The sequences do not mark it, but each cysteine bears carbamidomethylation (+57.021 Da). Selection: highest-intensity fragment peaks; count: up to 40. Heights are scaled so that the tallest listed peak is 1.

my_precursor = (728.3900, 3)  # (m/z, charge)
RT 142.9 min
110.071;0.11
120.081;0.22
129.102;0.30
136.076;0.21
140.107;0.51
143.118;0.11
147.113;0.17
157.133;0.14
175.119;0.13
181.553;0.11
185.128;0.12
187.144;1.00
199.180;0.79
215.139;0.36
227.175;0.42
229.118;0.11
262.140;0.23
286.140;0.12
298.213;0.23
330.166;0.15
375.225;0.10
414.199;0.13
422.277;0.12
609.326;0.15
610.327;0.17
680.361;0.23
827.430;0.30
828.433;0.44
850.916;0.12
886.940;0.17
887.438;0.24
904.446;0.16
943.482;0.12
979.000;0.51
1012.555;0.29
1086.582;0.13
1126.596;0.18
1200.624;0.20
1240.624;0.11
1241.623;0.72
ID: IIALDGDTK[Propionyl]NSTFSEIFKK 30%
What each peak is: y1 = 147.113, y3 = 422.277, y9 = 1086.582, y10 = 1200.624, y15(2+) = 886.940, y16(2+) = 943.482, y17(2+) = 979.000, b2 = 227.175, b3 = 298.213, y1-H2O = 129.102, b7-H2O = 680.361, a2 = 199.180, internal LDG = 286.140, internal SEI = 330.166, imm F = 120.081, y15(2+)+i = 887.438

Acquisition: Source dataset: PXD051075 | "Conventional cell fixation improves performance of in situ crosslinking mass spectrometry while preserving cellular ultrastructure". The study covers Escherichia coli and Homo sapiens. The proteins had been digested by trypsin. Acquisition details: instrument Orbitrap Eclipse, fragmentation HCD.